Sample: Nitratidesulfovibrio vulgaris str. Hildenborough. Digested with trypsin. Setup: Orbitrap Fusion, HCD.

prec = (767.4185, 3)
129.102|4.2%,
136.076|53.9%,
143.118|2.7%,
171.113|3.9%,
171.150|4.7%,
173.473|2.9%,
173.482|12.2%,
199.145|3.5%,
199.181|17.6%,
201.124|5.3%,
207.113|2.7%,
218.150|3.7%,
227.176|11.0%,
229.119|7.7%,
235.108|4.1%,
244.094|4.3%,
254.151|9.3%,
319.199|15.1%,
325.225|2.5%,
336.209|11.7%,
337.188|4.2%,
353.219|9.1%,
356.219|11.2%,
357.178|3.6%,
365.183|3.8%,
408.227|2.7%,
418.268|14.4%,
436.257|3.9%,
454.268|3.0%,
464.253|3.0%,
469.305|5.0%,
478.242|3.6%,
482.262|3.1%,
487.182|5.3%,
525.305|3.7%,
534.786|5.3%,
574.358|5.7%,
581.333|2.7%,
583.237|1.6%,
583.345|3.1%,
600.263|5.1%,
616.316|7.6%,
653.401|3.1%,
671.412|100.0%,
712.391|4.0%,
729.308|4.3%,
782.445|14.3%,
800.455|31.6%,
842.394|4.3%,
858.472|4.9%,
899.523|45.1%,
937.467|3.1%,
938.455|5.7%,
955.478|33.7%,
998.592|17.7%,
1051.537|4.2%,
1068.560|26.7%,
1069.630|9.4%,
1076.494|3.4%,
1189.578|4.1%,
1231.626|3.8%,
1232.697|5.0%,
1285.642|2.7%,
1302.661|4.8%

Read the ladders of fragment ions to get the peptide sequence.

Precursor m/z 767.4185 at 3+ works out to 2299.234 Da neutral mass.

Beginning at water plus a proton (19.018), read the y ions from the C-terminus:
y2 218.150: +199.132 = a gap that could be A + K
y3 319.199: +101.049 = T
y4 418.268: +99.069 = V
y 574.358: +156.090 = a gap that could be R, or G + V
y 671.412: +97.054 = P
y 800.455: +129.043 = E
y 899.523: +99.068 = V
y 998.592: +99.069 = V
y 1069.630: +71.038 = A
y 1232.697: +163.067 = Y
Interval from the last y ion to the full peptide (MH+): 1067.54 = a gap that this step does not resolve

b ions read from the N-terminal end; the starting point is a proton (1.007):
b2 227.176: +226.169 = maybe L/I + L/I
b3 356.219: +129.043 = E
b4 469.305: +113.086 = L/I
b5 583.345: +114.040 = N
b6 712.391: +129.046 = E
b8 955.478: +243.087 = a gap that could be D + Q, or E + N, or G + W
b9 1068.560: +113.082 = L/I
b10 1231.626: +163.066 = Y
b11 1302.661: +71.035 = A

From these steps alone: {226.169}ELNE{243.087}LYAVVEP{156.090}VT{199.132}. L = Leu or Ile.

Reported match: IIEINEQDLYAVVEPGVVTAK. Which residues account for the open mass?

Gap 226.169 -> II (226.168)
Gap 243.087 -> QD (243.086)
Gap 156.090 -> GV (156.090)
Gap 199.132 -> AK (199.132)
Peptide mass: 2299.231 Da (calculated).

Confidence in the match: 99%
Annotated peaks:
m/z 218.150: y2+
m/z 319.199: y3+
m/z 418.268: y4+
m/z 574.358: y6+
m/z 671.412: y7+
m/z 336.209: y7++
m/z 800.455: y8+
m/z 899.523: y9+
m/z 998.592: y10+
m/z 1069.630: y11+
m/z 1232.697: y12+
m/z 227.176: b2+
m/z 356.219: b3+
m/z 469.305: b4+
m/z 583.345: b5+
m/z 712.391: b6+
m/z 955.478: b8+
m/z 1068.560: b9+
m/z 1231.626: b10+
m/z 1302.661: b11+
m/z 129.102: y1-H2O+
m/z 201.124: y2-NH3+
m/z 653.401: y7-H2O+
m/z 782.445: y8-H2O+
m/z 937.467: b8-H2O+
m/z 938.455: b8-NH3+
m/z 1051.537: b9-NH3+
m/z 1285.642: b11-NH3+
m/z 199.181: a2+
m/z 143.118: internal-AV-CO
m/z 171.113: internal-AV
m/z 171.150: internal-VV-CO
m/z 199.145: internal-VV
m/z 207.113: internal-YA-CO
m/z 229.119: internal-DL
m/z 235.108: internal-YA
m/z 244.094: internal-NE
m/z 254.151: internal-PGV
m/z 353.219: internal-PGVV
m/z 357.178: internal-EIN
m/z 454.268: internal-PGVVT
m/z 487.182: internal-NEQD
m/z 525.305: internal-PGVVTA
m/z 136.076: imm. Y